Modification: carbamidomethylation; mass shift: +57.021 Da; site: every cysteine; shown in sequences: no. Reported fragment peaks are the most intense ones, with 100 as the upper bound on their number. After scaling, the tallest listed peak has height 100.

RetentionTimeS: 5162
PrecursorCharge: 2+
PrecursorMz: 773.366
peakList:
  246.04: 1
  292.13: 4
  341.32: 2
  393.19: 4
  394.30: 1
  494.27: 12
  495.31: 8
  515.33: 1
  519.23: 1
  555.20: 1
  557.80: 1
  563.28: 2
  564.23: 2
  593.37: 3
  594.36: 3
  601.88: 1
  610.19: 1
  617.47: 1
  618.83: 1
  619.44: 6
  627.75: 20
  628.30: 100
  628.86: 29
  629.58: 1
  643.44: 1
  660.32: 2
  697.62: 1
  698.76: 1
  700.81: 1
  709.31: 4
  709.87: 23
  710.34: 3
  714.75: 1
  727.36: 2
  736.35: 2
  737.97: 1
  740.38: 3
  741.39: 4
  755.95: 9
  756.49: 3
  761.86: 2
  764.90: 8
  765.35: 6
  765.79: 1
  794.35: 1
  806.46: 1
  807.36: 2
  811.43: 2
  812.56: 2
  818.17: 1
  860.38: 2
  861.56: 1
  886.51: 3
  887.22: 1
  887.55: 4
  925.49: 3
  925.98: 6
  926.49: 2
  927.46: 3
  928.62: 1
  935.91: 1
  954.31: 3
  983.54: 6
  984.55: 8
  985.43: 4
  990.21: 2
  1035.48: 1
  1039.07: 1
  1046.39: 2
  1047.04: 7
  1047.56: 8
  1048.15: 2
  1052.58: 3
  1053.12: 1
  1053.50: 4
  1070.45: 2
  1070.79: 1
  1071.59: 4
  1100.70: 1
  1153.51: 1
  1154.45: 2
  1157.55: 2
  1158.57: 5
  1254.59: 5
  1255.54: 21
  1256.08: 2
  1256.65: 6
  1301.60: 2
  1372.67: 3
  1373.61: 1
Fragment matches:
292.13 b(3)
393.19 y(3)
494.27 y(4)
563.28 b(6)
593.37 y(5)
628.30 y(12)²⁺
709.31 y(13)²⁺
740.38 y(6)
811.43 y(7)
983.54 y(9)
1053.50 y(10)-NH3
1157.55 y(11)
1254.59 y(12)
Possible peptides:
- GAYPSSGDAFVTFAR	very high, 99%
Molecular formula: C70H100N18O22; Explained intensity: 35%; Bonds covered: 9 of 14; Source protein: CSC1/OSCA1-like cytosolic domain-containing protein (AB1Y20_010460, A0AB34IPL9); Residues: 358-372; Taxon: Prymnesium parvum; Measured neutral mass: 1544.717 Da

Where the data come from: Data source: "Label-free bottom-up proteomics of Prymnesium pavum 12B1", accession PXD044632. The sample originates from Prymnesium parvum. Recorded for this sample: strain: 12B1; material: lyophilized cell pellet; extract: tryptic peptides (urea/SDS lysate). Digested with trypsin. The instrument was Orbitrap Fusion, and the fragmentation method was CID. Fragment m/z values are accurate only to about 0.5.